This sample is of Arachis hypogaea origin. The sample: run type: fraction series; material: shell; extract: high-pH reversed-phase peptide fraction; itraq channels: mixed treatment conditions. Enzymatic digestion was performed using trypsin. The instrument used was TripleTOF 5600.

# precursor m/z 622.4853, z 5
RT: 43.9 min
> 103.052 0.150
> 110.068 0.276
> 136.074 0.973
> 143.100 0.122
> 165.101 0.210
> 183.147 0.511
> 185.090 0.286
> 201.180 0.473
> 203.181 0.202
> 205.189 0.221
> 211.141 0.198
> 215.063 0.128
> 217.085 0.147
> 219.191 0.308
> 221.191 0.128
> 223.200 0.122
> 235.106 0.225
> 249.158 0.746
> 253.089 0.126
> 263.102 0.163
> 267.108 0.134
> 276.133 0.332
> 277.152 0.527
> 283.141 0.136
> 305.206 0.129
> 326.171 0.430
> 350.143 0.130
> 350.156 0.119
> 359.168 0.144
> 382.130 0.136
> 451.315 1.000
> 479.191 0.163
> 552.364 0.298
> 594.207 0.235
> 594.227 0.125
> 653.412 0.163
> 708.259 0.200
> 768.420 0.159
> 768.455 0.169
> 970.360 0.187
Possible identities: {"LYFQTMDPDHEDNFDFDPLDTTK[iTRAQ8plex]": "60%", "none of these": "40%"}
Neutral mass: 3107.390 Da
Interpreted peaks:
> 103.052 0.150 [unknown]
> 110.068 0.276 [immonium H]
> 136.074 0.973 [immonium Y]
> 143.100 0.122 [unknown]
> 165.101 0.210 [unknown]
> 183.147 0.511 [unknown]
> 185.090 0.286 [unknown]
> 201.180 0.473 [unknown]
> 203.181 0.202 [unknown]
> 205.189 0.221 [unknown]
> 211.141 0.198 [unknown]
> 215.063 0.128 [unknown]
> 217.085 0.147 [unknown]
> 219.191 0.308 [unknown]
> 221.191 0.128 [unknown]
> 223.200 0.122 [unknown]
> 235.106 0.225 [unknown]
> 249.158 0.746 [a2]
> 253.089 0.126 [unknown]
> 263.102 0.163 [unknown]
> 267.108 0.134 [unknown]
> 276.133 0.332 [unknown]
> 277.152 0.527 [b2]
> 283.141 0.136 [unknown]
> 305.206 0.129 [unknown]
> 326.171 0.430 [int. DPL]
> 350.143 0.130 [int. PDH]
> 350.156 0.119 [unknown]
> 359.168 0.144 [unknown]
> 382.130 0.136 [unknown]
> 451.315 1.000 [y1]
> 479.191 0.163 [unknown]
> 552.364 0.298 [y2]
> 594.207 0.235 [unknown]
> 594.227 0.125 [unknown]
> 653.412 0.163 [y3]
> 708.259 0.200 [int. PDHEDN]
> 768.420 0.159 [unknown]
> 768.455 0.169 [unknown]
> 970.360 0.187 [unknown]